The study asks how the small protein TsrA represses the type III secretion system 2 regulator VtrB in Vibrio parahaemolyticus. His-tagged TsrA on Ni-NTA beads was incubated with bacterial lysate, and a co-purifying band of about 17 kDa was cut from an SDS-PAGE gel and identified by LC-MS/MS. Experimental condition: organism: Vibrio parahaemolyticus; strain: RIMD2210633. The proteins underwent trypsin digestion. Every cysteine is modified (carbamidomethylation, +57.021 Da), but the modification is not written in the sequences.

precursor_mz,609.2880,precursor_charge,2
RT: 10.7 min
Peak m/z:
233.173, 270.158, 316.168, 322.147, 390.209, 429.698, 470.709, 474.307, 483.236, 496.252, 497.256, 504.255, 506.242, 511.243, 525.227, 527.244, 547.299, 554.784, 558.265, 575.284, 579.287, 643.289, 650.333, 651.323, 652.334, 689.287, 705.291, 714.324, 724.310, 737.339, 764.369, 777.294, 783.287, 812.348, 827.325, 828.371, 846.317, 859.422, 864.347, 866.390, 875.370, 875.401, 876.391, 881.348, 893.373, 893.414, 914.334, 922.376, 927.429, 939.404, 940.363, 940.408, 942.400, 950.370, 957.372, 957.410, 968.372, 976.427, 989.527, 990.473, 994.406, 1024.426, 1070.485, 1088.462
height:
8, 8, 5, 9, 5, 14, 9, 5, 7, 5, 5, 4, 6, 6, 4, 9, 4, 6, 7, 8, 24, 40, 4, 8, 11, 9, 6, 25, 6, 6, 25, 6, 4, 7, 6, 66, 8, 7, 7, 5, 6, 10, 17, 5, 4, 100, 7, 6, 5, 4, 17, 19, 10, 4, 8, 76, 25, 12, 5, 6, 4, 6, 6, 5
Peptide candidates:
1. FLENAM(+15.99)YASR: 99%
Modified residues: oxidation on M6
Molecular formula: C53H80N14O17S
Calculated mass: 1216.5547 Da
Precursor error: +5.6 ppm
Bonds covered: 6 of 9
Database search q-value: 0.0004
Neutral mass: 1216.561 Da
Residues whose order the peaks leave open: Y7-R10
Fragment assignments: 322.147 [y5++] | 390.209 [b3] | 496.252 [y4] | 527.244 [y9-NH3++] | 558.265 [b5-NH3] | 575.284 [b5] | 579.287 [y5-CH4SO] | 643.289 [y5] | 705.291 [b6-NH3] | 714.324 [y6] | 764.369 [y7-CH4SO] | 828.371 [y7] | 893.414 [y8-CH4SO] | 939.404 [b8-NH3] | 957.410 [y8] | 1070.485 [y9]